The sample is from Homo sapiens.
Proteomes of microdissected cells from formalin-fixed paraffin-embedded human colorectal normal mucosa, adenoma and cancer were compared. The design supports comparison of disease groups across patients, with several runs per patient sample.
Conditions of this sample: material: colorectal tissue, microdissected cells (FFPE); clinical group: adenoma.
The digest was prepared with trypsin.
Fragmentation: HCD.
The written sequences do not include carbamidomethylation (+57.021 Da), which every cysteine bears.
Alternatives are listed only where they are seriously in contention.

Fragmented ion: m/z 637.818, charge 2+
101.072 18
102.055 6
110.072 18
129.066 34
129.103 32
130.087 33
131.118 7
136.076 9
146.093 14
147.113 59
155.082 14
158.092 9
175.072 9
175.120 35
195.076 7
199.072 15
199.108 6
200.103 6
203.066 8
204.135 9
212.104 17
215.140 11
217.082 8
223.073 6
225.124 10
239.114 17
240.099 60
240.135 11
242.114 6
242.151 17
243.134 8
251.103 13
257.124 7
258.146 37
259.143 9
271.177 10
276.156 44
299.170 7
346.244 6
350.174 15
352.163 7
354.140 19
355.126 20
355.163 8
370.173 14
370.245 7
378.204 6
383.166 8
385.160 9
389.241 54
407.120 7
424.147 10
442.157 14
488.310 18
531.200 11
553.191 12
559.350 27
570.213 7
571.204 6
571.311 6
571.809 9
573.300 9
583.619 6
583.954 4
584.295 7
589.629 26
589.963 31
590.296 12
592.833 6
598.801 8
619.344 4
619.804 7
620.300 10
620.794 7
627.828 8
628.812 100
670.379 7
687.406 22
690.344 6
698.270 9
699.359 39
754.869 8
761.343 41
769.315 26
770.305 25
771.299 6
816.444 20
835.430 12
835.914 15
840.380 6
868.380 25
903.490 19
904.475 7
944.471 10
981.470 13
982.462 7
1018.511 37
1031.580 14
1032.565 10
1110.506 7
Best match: QQDSEQAVIEK
Match confidence: firm
Modified residues: none; Elemental formula: C52H87N15O22; Matched intensity: 55%; Residues whose order the peaks leave open: none
Explained peaks: 101.072 -> a1 | 102.055 -> Imm-E | 129.103 -> y1-H2O | 130.087 -> y1-NH3 | 147.113 -> y1 | 175.072 -> internal DS-CO | 199.072 -> internal SE-H2O | 200.103 -> internal QA | 203.066 -> internal DS | 215.140 -> internal IE-CO | 217.082 -> internal SE | 225.124 -> internal IE-H2O | 239.114 -> b2-H2O | 240.099 -> b2-NH3 | 243.134 -> internal IE | 257.124 -> b2 | 258.146 -> y2-H2O | 276.156 -> y2 | 299.170 -> internal QAV | 354.140 -> b3-H2O | 355.126 -> b3-NH3 | 389.241 -> y3 | 442.157 -> b4-NH3 | 488.310 -> y4 | 559.350 -> y5 | 570.213 -> b5-H2O | 571.204 -> b5-NH3 | 628.812 -> precursor-H2O 2+ | 670.379 -> y6-NH3 | 687.406 -> y6 | 698.270 -> b6-H2O | 769.315 -> b7-H2O | 770.305 -> b7-NH3 | 816.444 -> y7 | 868.380 -> b8-H2O | 903.490 -> y8 | 981.470 -> b9-H2O | 1018.511 -> y9 | 1110.506 -> b10-H2O